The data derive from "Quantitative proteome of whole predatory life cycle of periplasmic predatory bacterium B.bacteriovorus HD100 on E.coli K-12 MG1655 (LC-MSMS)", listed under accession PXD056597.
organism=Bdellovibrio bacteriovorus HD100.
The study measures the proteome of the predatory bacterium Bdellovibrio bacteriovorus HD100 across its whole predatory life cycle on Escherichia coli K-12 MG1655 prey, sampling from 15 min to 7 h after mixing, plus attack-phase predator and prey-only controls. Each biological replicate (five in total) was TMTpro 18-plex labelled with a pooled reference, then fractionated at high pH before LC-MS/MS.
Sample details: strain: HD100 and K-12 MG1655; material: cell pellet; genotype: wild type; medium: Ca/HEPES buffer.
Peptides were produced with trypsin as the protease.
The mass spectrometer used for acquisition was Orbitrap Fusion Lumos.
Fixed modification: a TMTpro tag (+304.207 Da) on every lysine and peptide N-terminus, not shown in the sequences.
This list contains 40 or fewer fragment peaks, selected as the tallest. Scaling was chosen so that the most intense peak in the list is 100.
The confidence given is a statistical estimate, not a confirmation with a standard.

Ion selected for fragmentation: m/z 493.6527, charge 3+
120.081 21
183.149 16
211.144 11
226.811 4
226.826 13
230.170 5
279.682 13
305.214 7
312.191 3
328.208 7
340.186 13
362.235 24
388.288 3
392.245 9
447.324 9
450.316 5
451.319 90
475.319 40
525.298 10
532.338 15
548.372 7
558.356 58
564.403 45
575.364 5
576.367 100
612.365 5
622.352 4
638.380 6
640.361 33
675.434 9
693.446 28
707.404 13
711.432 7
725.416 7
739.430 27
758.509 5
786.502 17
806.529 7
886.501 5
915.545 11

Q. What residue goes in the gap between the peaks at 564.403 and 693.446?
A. Measured gap 129.043 versus residue mass 129.043: a match to glutamate (E).

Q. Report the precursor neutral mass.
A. It comes to 1477.936 Da, via (m/z − 1.00728) × 3.

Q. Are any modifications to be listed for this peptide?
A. The answer is no.

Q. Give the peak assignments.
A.
mz,ion
451.319,y1 +K
564.403,y2 +L
693.446,y3 +E
806.529,y4 +L
362.235,b1 +G
475.319,b2 +I
576.367,b3 +T
786.502,b5 +PL
915.545,b6 +E
675.434,y3-H2O
558.356,b3-H2O
447.324,a2
548.372,a3
758.509,a5
183.149,internal-PL-CO
211.144,internal-PL
312.191,internal-ITP
340.186,internal-PLE
305.214,tag ion

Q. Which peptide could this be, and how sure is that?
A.
  GITPLELK (99%)

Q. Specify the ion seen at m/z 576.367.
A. At m/z 576.367: b3, corresponding to the first 3 residues (GIT), charge 1+.